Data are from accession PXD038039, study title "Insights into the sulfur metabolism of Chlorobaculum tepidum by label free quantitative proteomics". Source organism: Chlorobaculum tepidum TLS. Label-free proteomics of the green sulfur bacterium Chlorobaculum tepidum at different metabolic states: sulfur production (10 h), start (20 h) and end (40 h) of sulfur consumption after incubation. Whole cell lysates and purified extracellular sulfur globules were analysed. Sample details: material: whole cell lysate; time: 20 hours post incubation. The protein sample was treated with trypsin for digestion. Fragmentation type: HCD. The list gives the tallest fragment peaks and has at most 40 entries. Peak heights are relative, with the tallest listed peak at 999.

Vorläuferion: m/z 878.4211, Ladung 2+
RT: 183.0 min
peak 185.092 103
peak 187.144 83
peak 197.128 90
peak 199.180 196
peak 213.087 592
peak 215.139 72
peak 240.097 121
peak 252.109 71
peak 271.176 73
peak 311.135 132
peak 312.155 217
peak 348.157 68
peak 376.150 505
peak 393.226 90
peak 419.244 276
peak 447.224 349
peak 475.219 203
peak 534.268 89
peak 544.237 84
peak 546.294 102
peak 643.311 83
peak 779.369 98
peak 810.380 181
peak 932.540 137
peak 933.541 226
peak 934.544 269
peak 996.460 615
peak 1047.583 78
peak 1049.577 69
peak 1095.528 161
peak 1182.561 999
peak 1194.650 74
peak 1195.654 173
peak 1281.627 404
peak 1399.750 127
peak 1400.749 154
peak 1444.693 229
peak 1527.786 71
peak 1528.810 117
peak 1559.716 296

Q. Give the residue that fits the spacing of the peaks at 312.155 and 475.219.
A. The difference is 163.064, which corresponds to tyrosine (Y), residue mass 163.063.

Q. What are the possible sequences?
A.
#1 VPDYVSVWFEDMIR (99%)

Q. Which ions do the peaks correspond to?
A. 419.244 y3, 534.268 y4, 810.380 y6, 996.460 y7, 1095.528 y8, 1182.561 y9, 1281.627 y10, 1444.693 y11, 1559.716 y12, 197.128 b2, 312.155 b3, 475.219 b4, 271.176 y2-NH3, 643.311 b6-H2O, 447.224 a4, 185.092 PD-CO internal, 213.087 PD internal, 376.150 PDY internal

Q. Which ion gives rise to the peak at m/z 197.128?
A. m/z 197.128 is assigned as b2, that is, the first 2 residues (VP), charge 1+.

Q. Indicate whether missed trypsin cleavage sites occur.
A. None.